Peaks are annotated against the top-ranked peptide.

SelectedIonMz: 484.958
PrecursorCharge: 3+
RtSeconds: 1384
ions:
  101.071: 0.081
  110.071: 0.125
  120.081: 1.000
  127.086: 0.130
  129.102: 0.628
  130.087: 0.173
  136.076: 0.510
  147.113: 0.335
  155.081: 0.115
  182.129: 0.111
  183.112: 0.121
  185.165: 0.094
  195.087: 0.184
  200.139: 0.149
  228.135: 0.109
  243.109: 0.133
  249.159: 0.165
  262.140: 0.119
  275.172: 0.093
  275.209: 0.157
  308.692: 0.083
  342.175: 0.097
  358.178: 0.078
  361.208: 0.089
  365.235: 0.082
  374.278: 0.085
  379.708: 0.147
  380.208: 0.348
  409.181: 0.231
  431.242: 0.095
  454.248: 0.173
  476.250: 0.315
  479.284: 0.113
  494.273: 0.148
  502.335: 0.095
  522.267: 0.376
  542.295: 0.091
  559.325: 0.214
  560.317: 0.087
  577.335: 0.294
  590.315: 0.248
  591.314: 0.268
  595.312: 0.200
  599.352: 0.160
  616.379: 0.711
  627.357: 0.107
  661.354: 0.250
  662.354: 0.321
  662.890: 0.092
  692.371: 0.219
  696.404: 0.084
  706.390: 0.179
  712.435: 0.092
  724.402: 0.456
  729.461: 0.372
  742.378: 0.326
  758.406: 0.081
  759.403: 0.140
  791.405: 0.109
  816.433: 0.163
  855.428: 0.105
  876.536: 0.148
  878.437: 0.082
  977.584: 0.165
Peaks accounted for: 147.113: y(1), 275.209: y(2), 374.278: y(3), 502.335: y(4), 616.379: y(5), 308.692: y(5)^2, 729.461: y(6), 365.235: y(6)^2, 876.536: y(7), 977.584: y(8), 627.357: y(10)^2, 662.890: y(11)^2, 200.139: b(2), 577.335: b(5), 724.402: b(6), 129.102: y(1)-H2O, 130.087: y(1)-NH3, 599.352: y(5)-NH3, 712.435: y(6)-NH3, 182.129: b(2)-H2O, 183.112: b(2)-NH3, 559.325: b(5)-H2O, 560.317: b(5)-NH3, 706.390: b(6)-H2O, 696.404: a(6), 479.284: prec-NH3^3, 228.135: IN internal, 243.109: NQ internal, 342.175: NQV internal, 476.250: TFIN internal, 101.071: immonium Q, 120.081: immonium F, 136.076: immonium Y
Sequence: KALYTFINQVKK
Probability: 99%
Runners-up: none
PTMs: none | Formula: C69H113N17O17 | Calculated monoisotopic mass: 1451.8500 Da | Share of listed intensity explained: 59% | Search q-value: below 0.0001 | Source protein: 2-deoxy-D-gluconate 3-dehydrogenase (Celly_0409, F0RIB8) | Location: 74-85 | Protein's organism: Cellulophaga lytica | Residues whose order the peaks leave open: L3-Y4
Another precursor seems to contribute: GHVDLLGPASEVQK (3+, m/z 483.93): 195.087: b(2), 275.172: y(2), 409.181: b(4), 522.267: b(5), 590.315: y(5), 661.354: y(6), 692.371: b(7), 758.406: y(7)

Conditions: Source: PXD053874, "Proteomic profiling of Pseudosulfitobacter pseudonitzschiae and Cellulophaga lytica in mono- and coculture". The study's record names Cellulophaga lytica and Pseudosulfitobacter pseudonitzschiae. Experimental condition: material: cells from agar colonies; medium: RMAR agar (1.2% agar). The proteins had been digested by trypsin. MS/MS on Orbitrap Exploris 480, fragmentation by HCD.